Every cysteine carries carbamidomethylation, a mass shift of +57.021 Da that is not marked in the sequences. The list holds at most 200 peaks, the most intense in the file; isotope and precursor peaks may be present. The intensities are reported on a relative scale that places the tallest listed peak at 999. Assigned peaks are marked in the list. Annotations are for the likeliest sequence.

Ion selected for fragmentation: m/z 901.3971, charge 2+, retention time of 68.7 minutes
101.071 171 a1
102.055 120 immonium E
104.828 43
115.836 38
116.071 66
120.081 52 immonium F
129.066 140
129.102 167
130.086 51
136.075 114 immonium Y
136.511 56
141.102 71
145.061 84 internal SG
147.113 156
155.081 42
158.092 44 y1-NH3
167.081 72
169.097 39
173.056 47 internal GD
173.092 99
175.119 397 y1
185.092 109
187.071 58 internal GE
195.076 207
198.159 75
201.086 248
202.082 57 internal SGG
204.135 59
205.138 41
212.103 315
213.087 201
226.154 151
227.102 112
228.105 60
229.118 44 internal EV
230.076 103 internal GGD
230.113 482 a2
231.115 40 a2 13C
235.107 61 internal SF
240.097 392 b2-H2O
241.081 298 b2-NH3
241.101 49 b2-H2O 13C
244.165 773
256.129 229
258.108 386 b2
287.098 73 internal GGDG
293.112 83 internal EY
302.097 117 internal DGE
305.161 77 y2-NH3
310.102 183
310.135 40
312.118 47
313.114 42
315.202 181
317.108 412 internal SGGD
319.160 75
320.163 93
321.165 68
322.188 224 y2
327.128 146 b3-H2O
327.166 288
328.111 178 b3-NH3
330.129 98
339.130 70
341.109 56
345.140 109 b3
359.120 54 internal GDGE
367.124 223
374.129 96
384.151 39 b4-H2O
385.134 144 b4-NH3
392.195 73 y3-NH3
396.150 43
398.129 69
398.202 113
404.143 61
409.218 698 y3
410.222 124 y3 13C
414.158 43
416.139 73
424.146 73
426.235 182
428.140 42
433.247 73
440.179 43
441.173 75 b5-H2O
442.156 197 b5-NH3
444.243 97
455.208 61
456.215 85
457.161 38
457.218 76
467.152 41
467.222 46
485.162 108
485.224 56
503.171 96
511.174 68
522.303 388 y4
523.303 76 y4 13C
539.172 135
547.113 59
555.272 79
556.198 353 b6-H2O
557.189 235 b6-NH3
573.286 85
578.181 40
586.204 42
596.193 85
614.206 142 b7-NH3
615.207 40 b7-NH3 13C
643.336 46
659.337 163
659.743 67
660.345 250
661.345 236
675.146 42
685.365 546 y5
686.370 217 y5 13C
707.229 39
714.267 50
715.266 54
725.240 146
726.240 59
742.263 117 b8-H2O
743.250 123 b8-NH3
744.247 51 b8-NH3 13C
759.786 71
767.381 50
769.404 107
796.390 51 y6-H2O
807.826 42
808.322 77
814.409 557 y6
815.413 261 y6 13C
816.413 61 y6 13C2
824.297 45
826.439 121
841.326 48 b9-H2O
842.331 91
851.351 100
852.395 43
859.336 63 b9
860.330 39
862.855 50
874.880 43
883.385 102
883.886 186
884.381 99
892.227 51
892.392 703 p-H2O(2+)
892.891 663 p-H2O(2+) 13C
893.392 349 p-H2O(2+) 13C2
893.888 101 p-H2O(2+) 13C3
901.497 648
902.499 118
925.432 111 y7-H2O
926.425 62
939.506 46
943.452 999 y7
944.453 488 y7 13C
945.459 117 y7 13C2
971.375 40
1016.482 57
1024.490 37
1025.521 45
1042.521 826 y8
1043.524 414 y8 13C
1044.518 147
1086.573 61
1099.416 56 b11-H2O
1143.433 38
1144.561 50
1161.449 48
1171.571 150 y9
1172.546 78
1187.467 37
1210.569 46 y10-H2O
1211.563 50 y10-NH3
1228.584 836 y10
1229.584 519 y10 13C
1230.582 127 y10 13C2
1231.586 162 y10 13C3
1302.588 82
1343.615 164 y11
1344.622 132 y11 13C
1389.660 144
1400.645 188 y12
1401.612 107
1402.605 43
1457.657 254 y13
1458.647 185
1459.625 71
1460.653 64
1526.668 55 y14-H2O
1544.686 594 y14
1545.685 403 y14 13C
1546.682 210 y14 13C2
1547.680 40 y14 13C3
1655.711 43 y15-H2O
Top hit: QESGGDGEVEEYLSFR, firm, 99%
Mass error: -0.3 ppm
Matched intensity: 60%
Precursor neutral mass: 1800.780 Da
Residues the ladder does not order: Q1-E2

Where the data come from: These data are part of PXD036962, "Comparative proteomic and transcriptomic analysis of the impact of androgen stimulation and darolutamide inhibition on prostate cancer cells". Species sampled: Homo sapiens. Enzymatic digestion was performed using trypsin. Run on Q Exactive Plus, fragmented with HCD.